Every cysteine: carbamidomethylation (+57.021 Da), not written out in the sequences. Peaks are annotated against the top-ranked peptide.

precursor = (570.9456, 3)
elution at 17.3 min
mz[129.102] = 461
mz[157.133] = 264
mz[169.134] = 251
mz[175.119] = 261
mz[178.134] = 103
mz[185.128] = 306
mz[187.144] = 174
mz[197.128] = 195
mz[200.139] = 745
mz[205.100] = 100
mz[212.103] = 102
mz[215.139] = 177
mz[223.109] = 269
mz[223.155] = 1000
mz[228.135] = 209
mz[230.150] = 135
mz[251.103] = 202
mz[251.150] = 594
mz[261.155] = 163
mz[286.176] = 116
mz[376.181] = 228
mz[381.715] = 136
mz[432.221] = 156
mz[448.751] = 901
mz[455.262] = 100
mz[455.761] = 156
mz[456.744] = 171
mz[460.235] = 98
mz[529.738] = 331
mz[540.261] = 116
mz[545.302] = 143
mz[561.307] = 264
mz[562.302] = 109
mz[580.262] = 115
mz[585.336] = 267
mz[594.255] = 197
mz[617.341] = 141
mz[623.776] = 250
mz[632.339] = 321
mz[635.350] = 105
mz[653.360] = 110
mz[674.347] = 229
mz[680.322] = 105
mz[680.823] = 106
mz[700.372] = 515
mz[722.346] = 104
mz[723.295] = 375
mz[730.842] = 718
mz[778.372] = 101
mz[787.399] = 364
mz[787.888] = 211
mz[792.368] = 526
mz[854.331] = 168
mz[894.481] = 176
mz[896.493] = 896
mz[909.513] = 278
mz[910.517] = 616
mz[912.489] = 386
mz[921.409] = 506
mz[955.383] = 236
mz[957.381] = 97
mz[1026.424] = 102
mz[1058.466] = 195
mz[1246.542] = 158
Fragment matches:
- y1, 175.119
- y5, 561.307
- y6, 632.339
- y7, 792.368
- y8, 921.409
- y9, 1058.466
- y9 2+, 529.738
- y10 2+, 580.262
- y11, 1246.542
- y11 2+, 623.776
- y12 2+, 680.322
- y13 2+, 730.842
- y14 2+, 787.399
- b2, 251.150
- b6, 653.360
- b8 2+, 460.235
- y14-H2O 2+, 778.372
- b6-H2O, 635.350
- a2, 223.155
- y12 2+ isotope, 680.823
Assignment: HITLSTHECAGLSER
Assignment confidence: 99%
Elemental formula: C70H115N23O25S; Monoisotopic mass: 1709.8155 Da; Precursor error: -0.3 ppm; Backbone bonds with an ion: 11 of 14; From protein: Pterin-4-alpha-carbinolamine dehydratase (PCBD1, P61457); Protein's organism: Homo sapiens; Stretches of unproven order: G11-E14

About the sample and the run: The sample originates from Homo sapiens. Experimental condition: run type: fraction series; strain: Hep3B; material: cells; health: hepatocellular carcinoma; method: Q Exactive, data-dependent LC-MS/MS; fraction: fraction 2. Fragmentation was done with HCD.